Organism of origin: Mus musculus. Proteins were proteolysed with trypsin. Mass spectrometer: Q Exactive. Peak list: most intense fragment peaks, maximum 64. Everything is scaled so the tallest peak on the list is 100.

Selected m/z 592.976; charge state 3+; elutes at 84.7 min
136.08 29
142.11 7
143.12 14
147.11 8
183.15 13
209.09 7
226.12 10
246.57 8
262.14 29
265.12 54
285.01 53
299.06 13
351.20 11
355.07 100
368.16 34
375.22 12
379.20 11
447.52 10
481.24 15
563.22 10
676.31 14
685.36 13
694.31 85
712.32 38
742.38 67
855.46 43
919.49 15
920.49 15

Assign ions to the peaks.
{"y(1) +K": 147.11, "y(2) +D": 262.14, "y(3) +I": 375.22, "y(5) +YF": 685.36, "y(6) +G": 742.38, "y(7) +L": 855.46, "b(2) +QP": 226.12, "b(8)": 712.32, "b(2)-NH3": 209.09, "b(4)-NH3": 379.20, "b(8)-H2O": 694.31, "int. GYF": 368.16, "int. LGYF": 481.24, "Y immonium": 136.08}

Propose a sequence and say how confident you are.
QPAVDGGSPILGYFIDK
Certainty: very strong

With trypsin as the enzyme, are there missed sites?
No missed sites.